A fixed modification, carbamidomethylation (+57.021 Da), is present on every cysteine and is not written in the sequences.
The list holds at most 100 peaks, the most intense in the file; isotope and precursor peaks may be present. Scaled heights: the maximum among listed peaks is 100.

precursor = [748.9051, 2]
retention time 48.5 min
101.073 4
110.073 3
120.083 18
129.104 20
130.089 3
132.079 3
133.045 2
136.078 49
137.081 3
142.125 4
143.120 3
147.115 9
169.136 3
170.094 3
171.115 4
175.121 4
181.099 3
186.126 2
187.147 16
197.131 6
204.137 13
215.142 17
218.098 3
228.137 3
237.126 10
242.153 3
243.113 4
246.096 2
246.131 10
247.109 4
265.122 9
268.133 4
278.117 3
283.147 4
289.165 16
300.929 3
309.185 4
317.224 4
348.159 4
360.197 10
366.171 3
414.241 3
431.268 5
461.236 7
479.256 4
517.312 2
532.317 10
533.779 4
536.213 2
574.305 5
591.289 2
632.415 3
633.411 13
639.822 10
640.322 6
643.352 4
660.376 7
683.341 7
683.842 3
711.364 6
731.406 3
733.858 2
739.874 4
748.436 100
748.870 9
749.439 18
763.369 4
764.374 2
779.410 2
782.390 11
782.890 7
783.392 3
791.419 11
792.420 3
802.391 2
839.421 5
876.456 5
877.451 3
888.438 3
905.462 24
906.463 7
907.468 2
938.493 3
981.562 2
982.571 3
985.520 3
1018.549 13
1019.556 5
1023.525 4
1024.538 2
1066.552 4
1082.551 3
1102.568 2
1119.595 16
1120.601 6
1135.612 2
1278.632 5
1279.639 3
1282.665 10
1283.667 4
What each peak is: 136.078: imm(Y), 905.462: y8, 129.104: y1-H2O, 215.142: b2, 187.147: a2, 1119.595: y10, 1018.549: y9, 204.137: y2, 791.419: y7, 360.197: b3-H2O, 237.126: TY-CO internal, 532.317: y5, 1282.665: y11, 265.122: TY internal, 147.115: y1, 660.376: y6, 906.463: y8 isotope, 197.131: b2-H2O, 1120.601: y10 isotope, 1019.556: y9 isotope, 431.268: y4, 317.224: y3, 479.256: b4, 1283.667: y11 isotope, 171.115: LG internal, 101.073: imm(Q), 348.159: TYT-H2O internal, 247.109: TY-H2O internal, 643.352: y6-NH3, 137.081: imm(Y) isotope, 414.241: y4-NH3, 130.089: y1-NH3, 218.098: NM-CO internal, 366.171: TYT internal, 143.120: LG-CO internal, 888.438: y8-NH3, 792.420: y7 isotope, 228.137: LN internal, 186.126: y2-H2O, 907.468: y8 2nd isotope, 1102.568: y10-NH3, 246.096: NM internal
Assignment: LTYTLNMQTNLGK
Confidence: 0.99
Monoisotopic mass: 1495.7705 Da | Matched intensity: 47% | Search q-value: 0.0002 | Order not shown by the fragments: L1-T2
Likely co-fragmented peptide: VKSDADFIFYNQPTSPDGAVQHLGDNR (4+, m/z 748.62): 175.121: y1, 289.165: y2, 574.305: y5, 711.364: y6, 763.369: b7, 839.421: y7, 876.456: b8, 938.493: y8, 1023.525: b9, 1066.552: y10, 1278.632: y12

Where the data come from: Experimental condition: material: bacterial cells; medium: meat simulation medium; time: exponential growth phase. Proteolytic enzyme: trypsin. MS instrument: Q Exactive HF-X | fragmentation: HCD.